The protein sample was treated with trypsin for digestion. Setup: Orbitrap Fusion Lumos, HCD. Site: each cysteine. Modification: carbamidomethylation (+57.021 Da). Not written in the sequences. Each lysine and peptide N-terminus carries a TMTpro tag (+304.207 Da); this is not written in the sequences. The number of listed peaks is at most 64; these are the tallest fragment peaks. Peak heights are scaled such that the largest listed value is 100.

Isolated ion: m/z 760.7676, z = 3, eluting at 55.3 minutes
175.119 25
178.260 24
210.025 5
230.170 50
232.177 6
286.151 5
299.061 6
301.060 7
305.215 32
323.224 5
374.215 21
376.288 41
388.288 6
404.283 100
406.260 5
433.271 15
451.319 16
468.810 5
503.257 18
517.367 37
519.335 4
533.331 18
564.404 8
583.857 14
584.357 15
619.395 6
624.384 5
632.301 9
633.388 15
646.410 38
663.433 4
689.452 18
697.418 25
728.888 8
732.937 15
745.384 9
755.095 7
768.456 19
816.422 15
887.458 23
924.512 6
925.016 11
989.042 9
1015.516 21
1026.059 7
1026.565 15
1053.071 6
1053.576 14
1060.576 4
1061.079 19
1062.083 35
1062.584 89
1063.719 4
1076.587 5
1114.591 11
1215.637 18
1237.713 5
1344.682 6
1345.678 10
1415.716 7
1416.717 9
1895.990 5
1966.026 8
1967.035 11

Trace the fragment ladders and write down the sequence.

The neutral mass calculated from the precursor m/z 760.7676 and charge 3+ is 2279.281 Da.

y-ion series, C-terminus onward, starting at 19.018 (water plus a proton):
y1 175.119: +156.101 = R
y3 374.215: +199.096 = a mass that would fit A + Q
y4 503.257: +129.042 = E
y5 632.301: +129.044 = E
y6 745.384: +113.083 = L/I
y7 816.422: +71.038 = A
y8 887.458: +71.036 = A
y9 1015.516: +128.058 = Q
y10 1114.591: +99.075 = V
y11 1215.637: +101.046 = T
y12 1344.682: +129.045 = E
y13 1415.716: +71.034 = A
Intact peptide (MH+) less the final y ion: 864.57 = a mass that would fit K(+304.21) + Q, after taking off the terminal +304.21

So far the sequence reads <gap 864.57>AETVQAALEE<gap 199.096>R, with masses in place of the unread parts. Leu and Ile weigh the same, so both are written L.

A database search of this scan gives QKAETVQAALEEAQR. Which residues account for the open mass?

(+304.21)-QK(+304.21) weighs 864.568, for the gap of 864.57.
AQ weighs 199.096, for the gap of 199.096.
Its calculated mass is 2279.273 Da, and the precursor gives 2279.281.

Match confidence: 99%
Annotated peaks: 175.119 [y1], 286.151 [y2-NH3], 305.215 [cleaved tag], 374.215 [y3], 433.271 [b1], 468.810 [b3++], 503.257 [y4], 533.331 [b4++], 583.857 [b5++], 584.357 [b5++ iso1], 624.384 [b6-H2O++], 632.301 [y5], 633.388 [b6++], 697.418 [b7++], 732.937 [b8++], 745.384 [y6], 755.095 [parent-NH3+++], 768.456 [b9++], 816.422 [y7], 887.458 [y8], 924.512 [y14++], 925.016 [y14++ iso1], 1015.516 [y9], 1114.591 [y10], 1215.637 [y11], 1344.682 [y12], 1415.716 [y13], 1416.717 [y13 iso1]